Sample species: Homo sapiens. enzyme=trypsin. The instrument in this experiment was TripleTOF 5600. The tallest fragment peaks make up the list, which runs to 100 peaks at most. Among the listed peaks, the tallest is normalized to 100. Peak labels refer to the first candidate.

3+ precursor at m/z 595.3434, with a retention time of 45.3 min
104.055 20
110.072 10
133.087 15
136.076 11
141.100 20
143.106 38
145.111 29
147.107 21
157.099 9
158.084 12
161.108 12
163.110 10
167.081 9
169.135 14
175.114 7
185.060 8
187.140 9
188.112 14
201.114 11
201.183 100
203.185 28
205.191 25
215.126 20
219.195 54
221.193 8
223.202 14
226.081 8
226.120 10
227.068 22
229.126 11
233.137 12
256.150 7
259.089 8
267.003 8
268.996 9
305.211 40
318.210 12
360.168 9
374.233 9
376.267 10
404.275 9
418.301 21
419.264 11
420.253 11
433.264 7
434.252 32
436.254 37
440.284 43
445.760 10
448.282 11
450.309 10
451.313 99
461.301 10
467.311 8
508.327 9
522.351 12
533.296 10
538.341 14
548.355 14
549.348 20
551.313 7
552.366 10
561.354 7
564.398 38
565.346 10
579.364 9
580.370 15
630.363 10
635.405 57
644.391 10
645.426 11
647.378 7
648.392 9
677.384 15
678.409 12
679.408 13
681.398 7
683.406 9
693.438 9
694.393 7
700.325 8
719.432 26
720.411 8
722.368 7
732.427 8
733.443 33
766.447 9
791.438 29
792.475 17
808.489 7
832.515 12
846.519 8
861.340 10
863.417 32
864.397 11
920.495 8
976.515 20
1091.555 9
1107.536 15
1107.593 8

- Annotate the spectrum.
  y1 +K(itraq8) = 451.31, y2 +S = 538.34, y3 +P = 635.41, y3 2+ = 318.21, y4 +M = 766.45, y7 +NVQ = 1107.59, b1 +(itraq8)-M = 436.25, b2 +L = 549.35, b3 +Q = 677.38, b4 +N = 791.44, imm(M) = 104.06, intact tag = 305.21

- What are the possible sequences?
  #1 (itraq8)-MLQNVQMPSK(itraq8) (confidence 90%)

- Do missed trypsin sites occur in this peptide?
  No, none.

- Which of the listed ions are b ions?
  b1, b2, b3 and b4.